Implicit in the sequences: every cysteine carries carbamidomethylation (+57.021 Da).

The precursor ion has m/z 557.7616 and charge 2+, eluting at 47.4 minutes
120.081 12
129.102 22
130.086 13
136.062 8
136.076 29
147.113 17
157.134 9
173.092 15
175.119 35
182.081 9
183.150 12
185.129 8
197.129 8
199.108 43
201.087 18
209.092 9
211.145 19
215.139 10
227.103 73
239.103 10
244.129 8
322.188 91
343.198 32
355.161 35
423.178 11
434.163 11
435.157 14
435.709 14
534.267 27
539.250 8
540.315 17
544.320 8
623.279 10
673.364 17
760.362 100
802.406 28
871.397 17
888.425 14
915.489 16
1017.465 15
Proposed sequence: PEQPEPDFR [very high, 99%]
Mods: none
Calculated mass: 1113.5091 Da
Precursor error: -0.4 ppm
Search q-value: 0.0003
Protein: Unconventional myosin-Ig (MYO1G, B0I1T2)
Protein positions: 997-1005
Organism: Homo sapiens
Measured neutral mass: 1113.509 Da
Marked peaks:
m/z 120.08: Imm-F
m/z 175.12: y1
m/z 199.11: a2
m/z 209.09: b2-18
m/z 227.10: b2
m/z 322.19: y2
m/z 355.16: b3
m/z 435.71: y7-18^2
m/z 534.27: y4
m/z 760.36: y6
m/z 871.40: y7-17
m/z 888.43: y7
m/z 1017.47: y8

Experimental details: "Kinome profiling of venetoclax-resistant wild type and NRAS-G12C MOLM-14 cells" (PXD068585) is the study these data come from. This sample is of Homo sapiens origin. Cell lysates (1 mg protein) enriched on multiplexed kinase inhibitor beads, eluted, reduced/alkylated, trypsin digested, C18 desalted; 120-min C18 nanoLC gradient, Orbitrap DDA (HCD, 20 dependent scans). Cleavage enzyme: trypsin. MS/MS on Q Exactive HF, fragmentation by HCD.